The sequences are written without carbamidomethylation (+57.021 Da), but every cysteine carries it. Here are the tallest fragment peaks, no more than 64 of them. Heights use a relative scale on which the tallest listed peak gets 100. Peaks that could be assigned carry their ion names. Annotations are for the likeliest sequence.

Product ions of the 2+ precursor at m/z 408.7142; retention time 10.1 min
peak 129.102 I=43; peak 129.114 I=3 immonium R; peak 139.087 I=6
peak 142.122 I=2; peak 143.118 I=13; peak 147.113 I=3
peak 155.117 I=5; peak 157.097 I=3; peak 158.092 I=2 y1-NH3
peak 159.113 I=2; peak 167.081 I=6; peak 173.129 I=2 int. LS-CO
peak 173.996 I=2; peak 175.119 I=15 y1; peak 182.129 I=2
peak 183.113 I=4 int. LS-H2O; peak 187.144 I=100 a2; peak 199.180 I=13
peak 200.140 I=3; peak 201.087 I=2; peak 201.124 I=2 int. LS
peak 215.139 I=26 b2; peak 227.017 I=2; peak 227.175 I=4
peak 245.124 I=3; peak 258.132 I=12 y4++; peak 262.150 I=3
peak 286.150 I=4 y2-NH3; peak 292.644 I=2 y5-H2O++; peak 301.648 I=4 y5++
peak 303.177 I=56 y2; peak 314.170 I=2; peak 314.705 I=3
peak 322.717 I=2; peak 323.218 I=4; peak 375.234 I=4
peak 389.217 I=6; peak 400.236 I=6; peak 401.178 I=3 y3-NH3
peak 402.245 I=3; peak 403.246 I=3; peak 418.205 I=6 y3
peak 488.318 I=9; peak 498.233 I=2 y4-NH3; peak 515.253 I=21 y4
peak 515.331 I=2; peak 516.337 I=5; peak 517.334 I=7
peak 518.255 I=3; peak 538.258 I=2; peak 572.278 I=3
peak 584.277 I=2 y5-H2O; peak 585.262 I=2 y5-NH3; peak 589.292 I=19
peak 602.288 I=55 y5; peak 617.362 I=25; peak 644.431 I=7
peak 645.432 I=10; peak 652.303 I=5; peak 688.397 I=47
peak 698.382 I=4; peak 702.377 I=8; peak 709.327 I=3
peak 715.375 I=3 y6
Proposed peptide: TLSPDQR - 0.99
Modifications: none
Theoretical neutral mass: 815.4137 Da
Error: +0.1 ppm
Explained intensity: 52%
Backbone bonds with an ion: 6 of 6
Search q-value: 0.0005
From protein: Inhibitor of growth protein 5 (ING5, Q8WYH8)
Taxon: Homo sapiens
Measured neutral mass: 815.414 Da

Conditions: The biological material was derived from Homo sapiens. Sample conditions: treatment: bait: KAT6A-P300 fusion. Proteins were subjected to digestion with trypsin. Peptides were fragmented with HCD and the spectra were recorded on Orbitrap Exploris 480.